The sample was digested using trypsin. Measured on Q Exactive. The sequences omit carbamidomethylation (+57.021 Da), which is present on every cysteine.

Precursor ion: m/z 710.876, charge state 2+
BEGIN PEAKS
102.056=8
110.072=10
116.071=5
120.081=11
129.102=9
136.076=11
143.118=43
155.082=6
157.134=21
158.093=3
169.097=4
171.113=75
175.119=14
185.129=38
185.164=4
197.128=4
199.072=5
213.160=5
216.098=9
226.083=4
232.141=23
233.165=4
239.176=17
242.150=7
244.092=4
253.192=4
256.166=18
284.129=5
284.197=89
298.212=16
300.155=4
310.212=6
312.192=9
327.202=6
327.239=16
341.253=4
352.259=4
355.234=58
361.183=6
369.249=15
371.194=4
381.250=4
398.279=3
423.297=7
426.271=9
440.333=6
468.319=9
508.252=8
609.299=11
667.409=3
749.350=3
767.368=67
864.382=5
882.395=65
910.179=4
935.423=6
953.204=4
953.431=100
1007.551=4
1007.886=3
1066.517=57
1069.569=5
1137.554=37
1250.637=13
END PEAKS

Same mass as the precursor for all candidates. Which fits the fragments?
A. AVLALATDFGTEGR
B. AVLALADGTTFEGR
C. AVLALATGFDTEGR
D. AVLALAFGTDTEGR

Candidate B: AVLALADGTTFEGR. Looking at matched b and y ions, we get 12 for A, 15 for B, 12 for C and 12 for D.

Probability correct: 0.99
Identified fragments: {"175.119": "y1 +R", "232.141": "y2 +G", "361.183": "y3 +E", "508.252": "y4 +F", "609.299": "y5 +T", "767.368": "y7 +GT", "882.395": "y8 +D", "953.431": "y9 +A", "1066.517": "y10 +L", "1137.554": "y11 +A", "1250.637": "y12 +L", "171.113": "b2 +AV", "284.197": "b3 +L", "355.234": "b4 +A", "468.319": "b5 +L", "158.093": "y1-NH3", "864.382": "y8-H2O", "935.423": "y9-H2O", "143.118": "a2", "327.239": "a4", "157.134": "int. LA-CO", "185.129": "int. LA", "185.164": "int. VL-CO", "213.160": "int. VL", "244.092": "int. ADG", "256.166": "int. ALA", "298.212": "int. LAL", "300.155": "int. LAD", "369.249": "int. LALA", "371.194": "int. ALAD", "102.056": "imm. E", "120.081": "imm. F"}